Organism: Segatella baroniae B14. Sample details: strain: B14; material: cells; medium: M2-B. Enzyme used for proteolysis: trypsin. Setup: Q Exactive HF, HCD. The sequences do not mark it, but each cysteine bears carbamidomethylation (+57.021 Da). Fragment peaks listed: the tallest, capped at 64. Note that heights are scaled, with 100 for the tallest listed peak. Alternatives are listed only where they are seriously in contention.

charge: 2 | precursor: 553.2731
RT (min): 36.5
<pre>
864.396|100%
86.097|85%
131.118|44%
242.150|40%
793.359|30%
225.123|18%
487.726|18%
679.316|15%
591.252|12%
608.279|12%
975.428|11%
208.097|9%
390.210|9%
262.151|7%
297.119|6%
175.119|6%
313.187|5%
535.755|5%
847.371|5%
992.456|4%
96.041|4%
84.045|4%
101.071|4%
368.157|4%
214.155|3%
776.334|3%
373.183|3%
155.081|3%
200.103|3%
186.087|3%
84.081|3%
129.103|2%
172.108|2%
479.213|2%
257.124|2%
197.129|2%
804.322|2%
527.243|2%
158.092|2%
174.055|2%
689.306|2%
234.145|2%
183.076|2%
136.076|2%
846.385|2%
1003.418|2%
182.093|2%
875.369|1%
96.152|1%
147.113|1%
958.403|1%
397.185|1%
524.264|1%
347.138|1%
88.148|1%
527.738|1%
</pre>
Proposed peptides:
#1 LQANAW[Dioxidation]QSR | 0.90
Modified residues: dioxidation on W6 | Elemental formula: C46H72N16O16 | Calculated mass: 1104.5312 Da | Precursor error: +0.4 ppm | Share of listed intensity explained: 79% | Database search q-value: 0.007 | Residues whose order the peaks leave open: none
Peaks accounted for:
175.119  y1
262.151  y2
390.210  y3
608.279  y4
679.316  y5
793.359  y6
397.185  y6^2
864.396  y7
992.456  y8
242.150  b2
313.187  b3
158.092  y1-NH3
373.183  y3-NH3
591.252  y4-NH3
776.334  y6-NH3
846.385  y7-H2O
847.371  y7-NH3
975.428  y8-NH3
487.726  y8-H2O^2
225.123  b2-NH3
214.155  a2
172.108  int(QA-CO)
186.087  int(AN)
200.103  int(QA)
257.124  int(ANA)
347.138  int(W[Dioxidation]Q)
84.045  imm Q-NH3
86.097  imm L/I
101.071  imm Q